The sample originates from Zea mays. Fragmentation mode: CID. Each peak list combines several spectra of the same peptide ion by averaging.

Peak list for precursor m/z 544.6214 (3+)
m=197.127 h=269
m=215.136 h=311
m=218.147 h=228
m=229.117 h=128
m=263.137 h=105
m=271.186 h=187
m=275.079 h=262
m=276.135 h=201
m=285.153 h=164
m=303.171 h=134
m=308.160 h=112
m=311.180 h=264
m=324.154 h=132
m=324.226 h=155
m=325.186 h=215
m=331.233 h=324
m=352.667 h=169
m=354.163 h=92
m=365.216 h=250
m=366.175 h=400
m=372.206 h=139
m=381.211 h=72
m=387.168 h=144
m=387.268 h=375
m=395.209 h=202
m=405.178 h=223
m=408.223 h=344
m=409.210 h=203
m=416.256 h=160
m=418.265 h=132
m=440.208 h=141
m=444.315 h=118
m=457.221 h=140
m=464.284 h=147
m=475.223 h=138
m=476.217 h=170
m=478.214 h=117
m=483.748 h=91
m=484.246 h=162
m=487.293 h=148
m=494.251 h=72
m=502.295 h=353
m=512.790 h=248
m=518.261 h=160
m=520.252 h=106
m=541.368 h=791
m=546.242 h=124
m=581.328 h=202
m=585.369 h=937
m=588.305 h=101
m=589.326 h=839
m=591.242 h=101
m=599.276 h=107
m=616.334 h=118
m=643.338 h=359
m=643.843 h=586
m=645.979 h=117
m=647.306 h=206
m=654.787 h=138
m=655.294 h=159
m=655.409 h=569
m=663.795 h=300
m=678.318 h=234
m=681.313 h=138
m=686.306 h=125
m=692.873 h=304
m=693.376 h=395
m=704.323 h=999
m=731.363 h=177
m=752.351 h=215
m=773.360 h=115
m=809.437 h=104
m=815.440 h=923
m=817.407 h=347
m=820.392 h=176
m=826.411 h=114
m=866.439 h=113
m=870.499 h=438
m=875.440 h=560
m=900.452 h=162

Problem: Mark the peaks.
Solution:
y2: 218.147
y3: 331.233
y4: 444.315
y5: 541.368
y5++: 271.186
y6: 655.409
y7: 815.440
y7++: 408.223
b2: 276.135
b3: 405.178
b4: 518.261
b5: 647.306
b5++: 324.154
b6: 704.323
b6++: 352.667
b7: 817.407
b7++: 409.210
b9++: 546.242
b3-H2O: 387.168
b6-H2O: 686.306
int(PII): 324.226
int(NPI): 325.186

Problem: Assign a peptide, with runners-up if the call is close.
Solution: M[Oxidation]KELEGIC[Carbamidomethyl]NPIIAK (prob. 99%)

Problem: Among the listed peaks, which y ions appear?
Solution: y2, y3, y4, y5, y6 and y7.

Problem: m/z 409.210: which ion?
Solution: m/z 409.210 represents b7++, namely the first 7 residues (MKELEGI), charge 2+.

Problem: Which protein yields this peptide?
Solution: Heat shock 70 kDa protein (HSP70, P11143), residues 598 to 611.